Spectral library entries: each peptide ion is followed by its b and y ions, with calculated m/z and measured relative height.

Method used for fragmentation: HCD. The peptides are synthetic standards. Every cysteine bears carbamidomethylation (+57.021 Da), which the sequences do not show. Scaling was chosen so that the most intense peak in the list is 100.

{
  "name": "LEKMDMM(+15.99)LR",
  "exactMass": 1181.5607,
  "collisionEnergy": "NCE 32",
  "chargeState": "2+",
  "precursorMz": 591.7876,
  "mz": [175.1190, 243.1339, 288.2030, 371.2289, 435.2384, 470.7243, 502.2694, 535.2456, 566.2789, 617.2963, 681.3058, 748.3368, 812.3463, 940.4413, 1069.4839],
  "ab": [17.2, 30.1, 4.4, 6.7, 4.0, 100.0, 29.4, 21.7, 23.5, 36.8, 49.6, 65.3, 84.9, 39.2, 7.2],
  "assignment": ["y1", "b2", "y2", "b3", "y3", "y7++", "b4", "y8++", "y4", "b5", "y5", "b6", "y6", "y7", "y8"]
}

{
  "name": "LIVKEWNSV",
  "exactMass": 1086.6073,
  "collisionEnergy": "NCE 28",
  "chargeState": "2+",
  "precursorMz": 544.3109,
  "mz": [118.0863, 205.1183, 227.1754, 319.1612, 326.2438, 442.2554, 485.7715, 505.2405, 583.3813, 634.2831, 762.3781, 769.4607, 861.4465, 883.5036, 970.5356, 974.5306],
  "ab": [11.8, 28.5, 53.7, 3.0, 4.7, 4.7, 4.0, 2.5, 6.3, 2.2, 20.3, 6.5, 100.0, 17.7, 8.4, 9.6],
  "assignment": ["y1", "y2", "b2", "y3", "b3", "b7++", "b8++", "y4", "b5", "y5", "y6", "b6", "y7", "b7", "b8", "y8"]
}

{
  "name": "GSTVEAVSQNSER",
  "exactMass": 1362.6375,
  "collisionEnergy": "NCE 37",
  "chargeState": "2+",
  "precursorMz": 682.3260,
  "mz": [145.0608, 175.1190, 246.1084, 304.1616, 345.1768, 391.1936, 474.2195, 505.2365, 510.2412, 545.2566, 633.2951, 720.3271, 819.3955, 890.4326, 1019.4752, 1118.5437, 1219.5913],
  "ab": [2.4, 27.1, 13.3, 5.1, 4.0, 8.0, 1.0, 15.5, 2.5, 2.1, 14.1, 100.0, 58.7, 78.6, 89.2, 12.1, 1.8],
  "assignment": ["b2", "y1", "b3", "y2", "b4", "y3", "b5", "y4", "y9++", "b6", "y5", "y6", "y7", "y8", "y9", "y10", "y11"]
}

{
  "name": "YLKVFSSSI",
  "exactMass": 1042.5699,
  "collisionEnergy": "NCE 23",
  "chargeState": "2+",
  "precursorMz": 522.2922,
  "mz": [132.1019, 219.1339, 277.1547, 306.1660, 369.7129, 393.1980, 405.2496, 413.2289, 440.7606, 456.7449, 540.2664, 639.3348, 651.3865, 738.4185, 767.4298, 825.4505, 880.5139, 912.4825],
  "ab": [59.1, 72.3, 47.9, 11.1, 2.2, 16.7, 7.1, 3.0, 0.8, 13.0, 10.4, 9.2, 25.0, 14.5, 100.0, 33.1, 13.2, 46.9],
  "assignment": ["y1", "y2", "b2", "y3", "b6++", "y4", "b3", "b7++", "y8++", "b8++", "y5", "y6", "b5", "b6", "y7", "b7", "y8", "b8"]
}

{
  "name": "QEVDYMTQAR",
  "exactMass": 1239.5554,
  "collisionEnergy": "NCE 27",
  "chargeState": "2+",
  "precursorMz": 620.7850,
  "mz": [175.1190, 246.1561, 258.1085, 357.1768, 374.2146, 472.2038, 475.2623, 492.2344, 606.3028, 769.3661, 867.3553, 884.3931, 983.4615, 1112.5040],
  "ab": [11.0, 12.5, 32.9, 11.6, 16.6, 1.8, 66.5, 4.1, 84.5, 69.9, 1.3, 100.0, 88.0, 11.2],
  "assignment": ["y1", "y2", "b2", "b3", "y3", "b4", "y4", "y8++", "y5", "y6", "b7", "y7", "y8", "y9"]
}

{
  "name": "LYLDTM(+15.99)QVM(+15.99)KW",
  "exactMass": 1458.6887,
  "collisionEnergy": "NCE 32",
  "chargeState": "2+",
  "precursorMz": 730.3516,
  "mz": [205.0972, 277.1547, 333.1921, 390.2387, 478.2224, 480.2275, 505.2657, 579.2960, 592.2780, 707.3545, 854.3899, 881.4073, 955.4376, 980.4758, 1070.4645, 1183.5486, 1346.6119],
  "ab": [7.4, 100.0, 41.8, 4.7, 5.1, 32.3, 5.1, 10.3, 4.4, 9.0, 9.5, 4.0, 19.1, 5.0, 41.2, 42.3, 5.3],
  "assignment": ["y1", "b2", "y2", "b3", "y7++", "y3", "b4", "y4", "y9++", "y5", "y6", "b7", "y7", "b8", "y8", "y9", "y10"]
}

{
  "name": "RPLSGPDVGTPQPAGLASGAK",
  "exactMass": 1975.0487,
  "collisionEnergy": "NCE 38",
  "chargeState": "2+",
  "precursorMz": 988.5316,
  "mz": [147.1128, 218.1499, 254.1611, 275.1714, 362.2034, 367.2452, 433.2405, 454.2773, 490.7616, 511.2987, 539.2880, 546.3246, 603.3461, 608.3515, 651.8437, 674.3832, 687.3622, 715.8730, 723.3784, 771.4359, 822.4468, 851.4496, 879.4683, 980.5160, 996.5472, 1077.5687, 1154.6165, 1205.6273, 1253.6848, 1302.6801, 1373.7172, 1430.7386, 1543.8228, 1614.8599, 1701.8918],
  "ab": [27.4, 18.8, 8.5, 32.5, 67.3, 4.3, 47.2, 5.7, 5.9, 5.2, 1.5, 12.5, 32.1, 4.1, 7.3, 6.3, 3.9, 7.9, 100.0, 66.6, 18.2, 1.9, 14.4, 85.2, 18.2, 2.2, 4.0, 77.7, 5.1, 1.8, 9.6, 10.6, 4.1, 4.7, 1.5],
  "assignment": ["y1", "y2", "b2", "y3", "y4", "b3", "y5", "b4", "b10++", "b5", "b11++", "y6", "y7", "b6", "b13++", "y8", "b14++", "b15++", "b7", "y9", "b8", "b18++", "b9", "b10", "y11", "b11", "y13", "b12", "y14", "b13", "b14", "b15", "b16", "b17", "b18"]
}

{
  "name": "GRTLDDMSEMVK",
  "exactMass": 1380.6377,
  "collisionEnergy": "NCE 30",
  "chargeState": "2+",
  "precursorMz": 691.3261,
  "mz": [147.1128, 214.1299, 246.1812, 377.2217, 395.1816, 428.2616, 438.6976, 503.2189, 506.2643, 543.2885, 568.7392, 593.2963, 618.2734, 658.3155, 724.3368, 789.3560, 839.3638, 876.3880, 954.3907, 1005.4306, 1067.4747, 1136.4711, 1168.5225, 1235.5394],
  "ab": [91.3, 3.3, 34.2, 21.1, 2.8, 2.7, 6.8, 33.6, 2.9, 24.9, 7.0, 3.3, 2.4, 41.1, 22.1, 15.3, 18.5, 13.1, 9.9, 100.0, 2.6, 89.1, 7.3, 49.1],
  "assignment": ["y1", "b2", "y2", "y3", "b7++", "b4", "b8++", "b9++", "y4", "b5", "b10++", "y5", "b11++", "b6", "y6", "b7", "y7", "b8", "y8", "b9", "y9", "b10", "y10", "b11"]
}

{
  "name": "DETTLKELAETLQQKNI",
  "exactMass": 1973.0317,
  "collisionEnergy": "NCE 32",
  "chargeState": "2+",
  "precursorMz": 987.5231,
  "mz": [132.1019, 245.0768, 246.1448, 346.1245, 374.2398, 447.1722, 501.2611, 502.2984, 560.2562, 565.7824, 616.3063, 630.3569, 672.8483, 688.3512, 707.8986, 736.8776, 743.4410, 800.9069, 814.9645, 817.3938, 844.4887, 864.9543, 865.4883, 921.9758, 930.0096, 930.4778, 973.5313, 1001.5150, 1044.5684, 1130.5576, 1157.6525, 1231.6052, 1286.6951, 1344.6893, 1414.7900],
  "ab": [3.0, 67.7, 25.4, 33.1, 100.0, 37.7, 2.5, 35.4, 26.5, 4.9, 7.4, 19.3, 2.4, 8.7, 7.4, 1.3, 12.7, 5.2, 3.7, 53.1, 16.7, 4.2, 10.2, 21.8, 2.5, 39.1, 13.1, 18.7, 17.7, 14.7, 11.0, 11.2, 8.3, 3.9, 1.3],
  "assignment": ["y1", "b2", "y2", "b3", "y3", "b4", "b9++", "y4", "b5", "b10++", "b11++", "y5", "b12++", "b6", "y12++", "b13++", "y6", "b14++", "y14++", "b7", "y7", "b15++", "y15++", "b16++", "y16++", "b8", "y8", "b9", "y9", "b10", "y10", "b11", "y11", "b12", "y12"]
}